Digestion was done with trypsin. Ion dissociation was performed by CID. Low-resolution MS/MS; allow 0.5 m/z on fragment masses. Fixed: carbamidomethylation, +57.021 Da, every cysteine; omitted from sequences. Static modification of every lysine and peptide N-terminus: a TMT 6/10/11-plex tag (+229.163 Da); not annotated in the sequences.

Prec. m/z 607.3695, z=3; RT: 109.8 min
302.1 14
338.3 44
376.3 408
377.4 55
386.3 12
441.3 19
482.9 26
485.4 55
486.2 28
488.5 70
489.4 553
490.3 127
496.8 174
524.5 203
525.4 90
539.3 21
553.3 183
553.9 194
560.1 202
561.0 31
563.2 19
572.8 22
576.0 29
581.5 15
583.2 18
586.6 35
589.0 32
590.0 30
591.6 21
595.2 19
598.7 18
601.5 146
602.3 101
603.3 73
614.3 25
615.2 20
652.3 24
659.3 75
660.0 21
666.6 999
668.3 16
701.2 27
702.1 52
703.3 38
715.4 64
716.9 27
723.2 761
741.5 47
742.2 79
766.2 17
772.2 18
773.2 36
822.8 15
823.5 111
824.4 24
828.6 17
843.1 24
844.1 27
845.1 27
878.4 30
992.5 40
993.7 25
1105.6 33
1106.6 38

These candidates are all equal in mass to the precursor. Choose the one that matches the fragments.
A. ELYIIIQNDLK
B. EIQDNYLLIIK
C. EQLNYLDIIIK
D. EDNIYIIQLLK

EIQDNYLLIIK, option B.

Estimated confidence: 98%
Fragment assignments: 376.3 (y1), 489.4 (y2), 828.6 (y5), 715.4 (b4), 992.5 (b6), 1105.6 (b7), 666.6 (b9++), 723.2 (b10++), 496.8 (b6++ or y6++), 553.3 (b7++ or y7++), 377.4 (y1 isotope), 490.3 (y2 isotope), 993.7 (b6 isotope)